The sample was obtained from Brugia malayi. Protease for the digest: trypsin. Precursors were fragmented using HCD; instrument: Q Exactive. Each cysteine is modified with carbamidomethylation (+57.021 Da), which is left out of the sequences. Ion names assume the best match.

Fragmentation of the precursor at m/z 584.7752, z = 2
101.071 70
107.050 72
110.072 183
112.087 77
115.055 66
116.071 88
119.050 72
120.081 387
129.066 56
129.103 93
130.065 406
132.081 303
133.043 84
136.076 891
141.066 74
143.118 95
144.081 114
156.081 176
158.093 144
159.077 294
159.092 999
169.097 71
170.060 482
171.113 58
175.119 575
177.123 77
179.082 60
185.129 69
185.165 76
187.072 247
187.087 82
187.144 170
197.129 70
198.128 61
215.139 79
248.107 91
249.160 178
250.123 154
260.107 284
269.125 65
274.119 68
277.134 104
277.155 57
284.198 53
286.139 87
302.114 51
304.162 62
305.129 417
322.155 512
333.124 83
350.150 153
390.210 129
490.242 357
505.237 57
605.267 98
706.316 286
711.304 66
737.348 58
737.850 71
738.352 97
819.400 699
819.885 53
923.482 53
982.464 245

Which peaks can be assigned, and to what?
175.119 is y1 +R; 304.162 is y2 +E; 490.242 is y3 +W; 605.267 is y4 +D; 706.316 is y5 +T; 819.400 is y6 +L; 982.464 is y7 +Y; 350.150 is b2 +WY; 158.093 is y1-NH3; 322.155 is a2; 187.144 is int LT-CO; 197.129 is int LT-H2O; 215.139 is int LT; 249.160 is int YL-CO; 274.119 is int DW-CO; 277.155 is int YL; 302.114 is int DW; 112.087 is imm R-NH3; 136.076 is imm Y; 159.092 is imm W

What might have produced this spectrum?
WYLTDWER
Assignment confidence: 0.99

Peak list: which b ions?
b2.

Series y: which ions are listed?
y1, y2, y3, y4, y5, y6 and y7.